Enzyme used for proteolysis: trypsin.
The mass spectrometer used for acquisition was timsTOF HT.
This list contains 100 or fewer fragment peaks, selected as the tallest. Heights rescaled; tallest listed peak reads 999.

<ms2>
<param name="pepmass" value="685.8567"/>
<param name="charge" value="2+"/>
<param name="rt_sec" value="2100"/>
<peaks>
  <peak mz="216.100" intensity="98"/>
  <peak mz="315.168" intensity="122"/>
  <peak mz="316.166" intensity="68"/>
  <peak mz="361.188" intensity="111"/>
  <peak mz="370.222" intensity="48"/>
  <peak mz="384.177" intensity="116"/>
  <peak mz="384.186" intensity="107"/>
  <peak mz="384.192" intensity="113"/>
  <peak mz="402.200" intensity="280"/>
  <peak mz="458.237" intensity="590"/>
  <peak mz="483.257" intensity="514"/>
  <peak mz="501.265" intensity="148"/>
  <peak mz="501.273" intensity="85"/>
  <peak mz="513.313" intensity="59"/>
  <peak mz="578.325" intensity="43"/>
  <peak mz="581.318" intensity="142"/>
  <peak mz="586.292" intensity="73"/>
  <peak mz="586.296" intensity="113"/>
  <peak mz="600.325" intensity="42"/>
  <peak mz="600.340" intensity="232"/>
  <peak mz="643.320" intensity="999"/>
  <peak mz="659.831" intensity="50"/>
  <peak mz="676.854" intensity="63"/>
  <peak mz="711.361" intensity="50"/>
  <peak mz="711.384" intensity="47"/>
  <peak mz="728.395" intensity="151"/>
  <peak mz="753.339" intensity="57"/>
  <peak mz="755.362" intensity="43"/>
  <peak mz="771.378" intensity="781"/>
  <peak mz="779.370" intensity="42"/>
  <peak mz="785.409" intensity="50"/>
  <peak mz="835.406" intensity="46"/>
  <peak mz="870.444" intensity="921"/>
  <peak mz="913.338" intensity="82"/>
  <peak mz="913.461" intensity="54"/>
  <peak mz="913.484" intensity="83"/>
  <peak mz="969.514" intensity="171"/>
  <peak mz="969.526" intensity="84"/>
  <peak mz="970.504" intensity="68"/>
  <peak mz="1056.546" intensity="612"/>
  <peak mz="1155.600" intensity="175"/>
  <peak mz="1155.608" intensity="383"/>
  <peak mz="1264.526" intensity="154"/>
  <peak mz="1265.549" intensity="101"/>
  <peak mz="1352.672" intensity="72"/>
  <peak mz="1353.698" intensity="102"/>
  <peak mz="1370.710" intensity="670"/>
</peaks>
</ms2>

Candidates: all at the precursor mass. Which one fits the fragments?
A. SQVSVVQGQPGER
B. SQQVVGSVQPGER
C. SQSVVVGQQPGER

Answer: A

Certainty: very high, 99%
Matched peaks: 216.10 = b2+, 315.17 = b3+, 361.19 = y3+, 384.19 = b4-H2O+, 402.20 = b4+, 458.24 = y4+, 483.26 = b5-H2O+, 501.27 = b5+, 586.30 = y5+, 600.34 = b6+, 643.32 = y6+, 676.85 = precursor-H2O++, 711.36 = b7-NH3+, 728.40 = b7+, 771.38 = y7+, 785.41 = b8+, 870.44 = y8+, 913.48 = b9+, 969.51 = y9+, 1056.55 = y10+, 1155.61 = y11+, 1370.71 = precursor+